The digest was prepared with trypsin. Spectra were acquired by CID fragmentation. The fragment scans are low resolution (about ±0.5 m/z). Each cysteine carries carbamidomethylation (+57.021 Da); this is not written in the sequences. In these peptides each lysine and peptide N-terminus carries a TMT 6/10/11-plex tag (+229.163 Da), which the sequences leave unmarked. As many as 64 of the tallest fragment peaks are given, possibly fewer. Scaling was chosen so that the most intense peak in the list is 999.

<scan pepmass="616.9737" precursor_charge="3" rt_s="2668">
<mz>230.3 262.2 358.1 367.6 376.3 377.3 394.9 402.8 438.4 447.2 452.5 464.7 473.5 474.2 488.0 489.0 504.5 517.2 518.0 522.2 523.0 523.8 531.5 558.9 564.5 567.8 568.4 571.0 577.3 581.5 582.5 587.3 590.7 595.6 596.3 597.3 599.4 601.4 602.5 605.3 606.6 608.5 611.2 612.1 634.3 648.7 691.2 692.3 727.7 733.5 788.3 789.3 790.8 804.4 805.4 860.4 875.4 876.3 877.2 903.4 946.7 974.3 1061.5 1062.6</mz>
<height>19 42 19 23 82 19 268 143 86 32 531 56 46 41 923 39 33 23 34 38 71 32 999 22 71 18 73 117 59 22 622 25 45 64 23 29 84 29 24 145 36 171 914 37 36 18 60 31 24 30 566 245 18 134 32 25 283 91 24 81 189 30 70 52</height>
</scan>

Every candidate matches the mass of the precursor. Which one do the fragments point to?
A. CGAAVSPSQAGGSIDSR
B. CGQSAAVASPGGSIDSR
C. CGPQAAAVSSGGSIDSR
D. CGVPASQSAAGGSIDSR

Answer: B

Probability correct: 99%
Ions assigned: y(2) at 262.2 | y(5) at 577.3 | y(6) at 634.3 | y(8) at 788.3 | y(8)^2 at 394.9 | y(9) at 875.4 | y(9)^2 at 438.4 | y(12)^2 at 558.9 | b(2) at 447.2 | b(5) at 733.5 | b(6) at 804.4 | b(6)^2 at 402.8 | b(7) at 903.4 | b(7)^2 at 452.5 | b(8)^2 at 488.0 | b(9) at 1061.5 | b(9)^2 at 531.5 | b(11)^2 at 608.5 | b(10)-H2O^2 at 571.0 | b(11)-H2O^2 at 599.4 | prec-H2O^3 at 611.2 | y(8) isotope at 789.3 | b(6) isotope at 805.4 | y(9) isotope at 876.3 | b(9) isotope at 1062.6